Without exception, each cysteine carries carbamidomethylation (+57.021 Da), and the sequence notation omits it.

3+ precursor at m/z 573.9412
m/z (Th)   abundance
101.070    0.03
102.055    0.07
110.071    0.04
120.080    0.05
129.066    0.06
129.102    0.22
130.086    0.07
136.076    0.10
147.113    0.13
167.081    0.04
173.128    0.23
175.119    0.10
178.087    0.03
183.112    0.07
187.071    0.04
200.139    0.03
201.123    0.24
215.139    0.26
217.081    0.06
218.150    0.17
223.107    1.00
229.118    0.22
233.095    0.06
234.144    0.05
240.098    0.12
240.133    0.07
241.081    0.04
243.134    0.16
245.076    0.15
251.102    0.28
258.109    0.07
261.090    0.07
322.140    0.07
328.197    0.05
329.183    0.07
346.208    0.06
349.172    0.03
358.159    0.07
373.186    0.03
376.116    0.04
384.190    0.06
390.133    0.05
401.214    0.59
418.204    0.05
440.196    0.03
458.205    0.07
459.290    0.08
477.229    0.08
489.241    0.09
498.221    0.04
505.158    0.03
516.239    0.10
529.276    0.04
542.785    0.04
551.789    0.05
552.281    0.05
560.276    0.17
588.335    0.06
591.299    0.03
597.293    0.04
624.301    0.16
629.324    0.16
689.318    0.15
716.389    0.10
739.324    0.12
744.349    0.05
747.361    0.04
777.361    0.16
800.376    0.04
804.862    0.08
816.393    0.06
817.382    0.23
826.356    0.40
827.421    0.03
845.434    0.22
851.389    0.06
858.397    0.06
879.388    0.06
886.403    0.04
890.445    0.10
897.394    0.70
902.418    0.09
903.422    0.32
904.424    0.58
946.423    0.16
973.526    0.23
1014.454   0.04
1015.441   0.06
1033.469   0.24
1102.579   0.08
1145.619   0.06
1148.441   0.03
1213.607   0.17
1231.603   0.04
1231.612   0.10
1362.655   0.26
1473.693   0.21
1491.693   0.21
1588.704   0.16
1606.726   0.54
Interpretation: IDEMEEKEQELQAK (confident, 99%)
Precursor error: -0.9 ppm
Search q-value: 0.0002
Precursor neutral mass: 1718.802 Da
Labelled peaks:
147.113,y1
218.150,y2
346.208,y3
459.290,y4
588.335,y5
716.389,y6
845.434,y7
973.526,y8
1102.579,y9
551.789,y9²⁺
1231.612,y10
1362.655,y11
1491.693,y12
1606.726,y13
229.118,b2
358.159,b3
129.102,y1-H2O
130.086,y1-NH3
200.139,y2-H2O
328.197,y3-H2O
329.183,y3-NH3
827.421,y7-H2O
542.785,y9-H2O²⁺
1213.607,y10-H2O
1473.693,y12-H2O
1588.704,y13-H2O
201.123,a2
376.116,internal DEM
390.133,internal EME
505.158,internal DEME
101.070,Imm-Q
102.055,Imm-E

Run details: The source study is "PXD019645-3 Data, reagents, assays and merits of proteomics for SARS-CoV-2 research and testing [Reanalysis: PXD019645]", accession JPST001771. The sample: material: cells. Proteins were proteolysed with trypsin. Instrument of acquisition: Orbitrap Fusion Lumos.